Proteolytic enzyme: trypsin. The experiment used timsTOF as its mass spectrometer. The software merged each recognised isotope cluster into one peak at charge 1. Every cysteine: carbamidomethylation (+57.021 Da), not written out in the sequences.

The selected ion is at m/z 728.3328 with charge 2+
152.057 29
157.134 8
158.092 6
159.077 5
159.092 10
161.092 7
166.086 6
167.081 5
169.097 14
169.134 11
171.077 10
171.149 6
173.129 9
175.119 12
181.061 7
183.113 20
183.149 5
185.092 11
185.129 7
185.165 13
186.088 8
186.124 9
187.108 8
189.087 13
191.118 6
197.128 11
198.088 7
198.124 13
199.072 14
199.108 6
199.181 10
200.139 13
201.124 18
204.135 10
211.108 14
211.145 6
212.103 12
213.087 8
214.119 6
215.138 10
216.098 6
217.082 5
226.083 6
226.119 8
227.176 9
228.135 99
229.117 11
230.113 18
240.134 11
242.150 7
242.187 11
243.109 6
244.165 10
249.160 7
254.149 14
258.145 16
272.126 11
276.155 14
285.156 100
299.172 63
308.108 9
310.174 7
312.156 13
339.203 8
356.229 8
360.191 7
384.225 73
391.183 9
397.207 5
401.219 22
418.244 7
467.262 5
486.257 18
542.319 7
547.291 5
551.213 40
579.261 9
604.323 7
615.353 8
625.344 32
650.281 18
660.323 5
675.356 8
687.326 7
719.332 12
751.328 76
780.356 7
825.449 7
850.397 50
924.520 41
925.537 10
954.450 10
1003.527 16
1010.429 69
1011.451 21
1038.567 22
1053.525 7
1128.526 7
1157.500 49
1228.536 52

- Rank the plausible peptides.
  LNAFCVTVCDEK
Confidence: almost certain, 99%

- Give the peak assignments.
  b2	228.135
y6	751.328
y8	1010.429
b3	299.172
y10	1228.536
y7	850.397
y9	1157.500
y4	551.213
y5	650.281
y2-H2O	258.145
b2-NH3	211.108
y2	276.155
a2	200.139
parent-H2O++	719.332
y3	391.183
b6-H2O	687.326

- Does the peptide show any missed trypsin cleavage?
  No missed sites.